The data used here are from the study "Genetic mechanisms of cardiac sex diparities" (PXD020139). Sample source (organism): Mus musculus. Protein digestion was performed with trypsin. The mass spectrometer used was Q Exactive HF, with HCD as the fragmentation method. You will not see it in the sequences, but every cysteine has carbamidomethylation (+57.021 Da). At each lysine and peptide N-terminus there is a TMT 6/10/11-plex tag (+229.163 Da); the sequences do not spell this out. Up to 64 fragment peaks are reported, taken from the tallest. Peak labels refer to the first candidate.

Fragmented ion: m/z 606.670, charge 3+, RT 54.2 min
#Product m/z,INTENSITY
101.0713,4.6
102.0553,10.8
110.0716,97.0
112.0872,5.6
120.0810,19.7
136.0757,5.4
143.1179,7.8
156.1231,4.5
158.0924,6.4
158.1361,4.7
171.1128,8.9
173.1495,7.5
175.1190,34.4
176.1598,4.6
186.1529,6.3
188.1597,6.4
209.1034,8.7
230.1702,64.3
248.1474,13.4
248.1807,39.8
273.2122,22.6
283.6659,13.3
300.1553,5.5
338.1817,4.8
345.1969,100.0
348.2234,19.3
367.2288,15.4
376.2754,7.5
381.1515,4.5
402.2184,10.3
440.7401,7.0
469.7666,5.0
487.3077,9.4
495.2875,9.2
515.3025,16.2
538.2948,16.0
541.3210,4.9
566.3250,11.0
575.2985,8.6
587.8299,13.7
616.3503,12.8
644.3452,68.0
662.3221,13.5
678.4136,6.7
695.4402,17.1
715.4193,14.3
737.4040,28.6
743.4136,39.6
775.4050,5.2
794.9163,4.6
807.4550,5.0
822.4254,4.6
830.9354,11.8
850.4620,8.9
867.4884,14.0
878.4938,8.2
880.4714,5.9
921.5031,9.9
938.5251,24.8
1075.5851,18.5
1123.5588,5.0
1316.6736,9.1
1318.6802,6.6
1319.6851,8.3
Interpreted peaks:
345.1969  b1
110.0716  immonium H
644.3452  b4
230.1702  tag ion
743.4136  b5
175.1190  y1
737.4040  y11++
938.5251  y6
348.2234  y3++
1075.5851  y7
695.4402  y3
515.3025  b3
538.2948  y7++
715.4193  a5
867.4884  y5
587.8299  y8++
616.3503  a4
102.0553  immonium E
402.2184  b2
921.5031  y6-NH3
487.3077  a3
850.4620  y5-NH3
171.1128  int GI
209.1034  int HA
143.1179  int GI-CO
440.7401  b6++
678.4136  y3-NH3
158.0924  y1-NH3
880.4714  b6
112.0872  immonium R-NH3
300.1553  int GIE
136.0757  immonium Y
1123.5588  b9
469.7666  y6++
338.1817  y2
381.1515  int HAGD
Plausible peptides: {"DGIEVHAGDKYR": "99%"}
Mods: only the fixed ones
Molecular formula: C74[13C]8H130N20[15N]2O24
Calculated monoisotopic mass: 1816.9837 Da
Backbone bonds with an ion: 10 of 11
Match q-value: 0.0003
Protein's organism: Mus musculus
Neutral mass: 1816.988 Da
Order not fixed by the main ion series: G8-D9